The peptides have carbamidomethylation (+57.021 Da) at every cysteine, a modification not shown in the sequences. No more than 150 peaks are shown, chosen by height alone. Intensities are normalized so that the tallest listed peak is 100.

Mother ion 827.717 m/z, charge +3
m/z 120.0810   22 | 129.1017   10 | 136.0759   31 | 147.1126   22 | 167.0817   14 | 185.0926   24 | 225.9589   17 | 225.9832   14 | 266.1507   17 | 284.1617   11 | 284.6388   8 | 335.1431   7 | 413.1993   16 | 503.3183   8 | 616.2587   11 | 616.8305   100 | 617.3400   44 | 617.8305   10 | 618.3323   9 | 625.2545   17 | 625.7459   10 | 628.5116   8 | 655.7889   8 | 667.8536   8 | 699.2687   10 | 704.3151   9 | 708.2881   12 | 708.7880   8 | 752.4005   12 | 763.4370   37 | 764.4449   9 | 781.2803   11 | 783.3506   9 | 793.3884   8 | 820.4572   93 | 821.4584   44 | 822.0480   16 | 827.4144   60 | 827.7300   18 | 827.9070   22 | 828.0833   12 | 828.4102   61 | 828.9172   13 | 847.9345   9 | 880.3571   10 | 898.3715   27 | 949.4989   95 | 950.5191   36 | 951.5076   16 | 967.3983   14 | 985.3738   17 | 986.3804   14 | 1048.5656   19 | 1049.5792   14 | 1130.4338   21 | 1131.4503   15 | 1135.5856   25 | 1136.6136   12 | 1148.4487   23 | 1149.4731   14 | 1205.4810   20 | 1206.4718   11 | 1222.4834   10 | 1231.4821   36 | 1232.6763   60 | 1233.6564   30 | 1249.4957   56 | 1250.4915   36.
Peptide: DN[Deamidated]GDGTHTVSYTPSVEGPYSVAVK - 85%
Formula: C107H161N27O41
Theoretical neutral mass: 2480.1343 Da
Intensity explained: 50%
Observed mass: 2480.129 Da
Labelled peaks: 129.10 = y1-H2O+, 136.08 = immonium Y, 147.11 = y1+, 167.08 = int PS-H2O, 185.09 = int PS, 266.15 = int PSV-H2O, 284.16 = int PSV, 503.32 = y5+, 616.83 = y12++, 625.25 = b12++, 708.29 = b14-H2O++, 708.79 = b14-H2O++ isotope, 763.44 = y7+, 764.44 = y7+ isotope, 781.28 = b8-H2O+, 820.46 = y8+, 821.46 = y8+ isotope, 822.05 = precursor-NH3+++, 949.50 = y9+, 1048.57 = y10+, 1130.43 = b11-H2O+, 1148.45 = b11+, 1231.48 = b12-H2O+, 1249.50 = b12+, 1250.49 = b12+ isotope

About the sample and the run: Sample: Scophthalmus maximus. Turbot were injected intraperitoneally with PBS, live Edwardsiella piscicida EIB202, or inactivated EIB202 to test how immune stimulation changes the liver lipid droplet proteome. Liver lipid droplets were isolated 48 hours after injection and analysed by label-free quantitative proteomics. Conditions of this sample: material: liver lipid droplets; time: 48 hours post-injection; treatment: PBS injection (control). The protease here was trypsin. Setup: Q Exactive HF, HCD.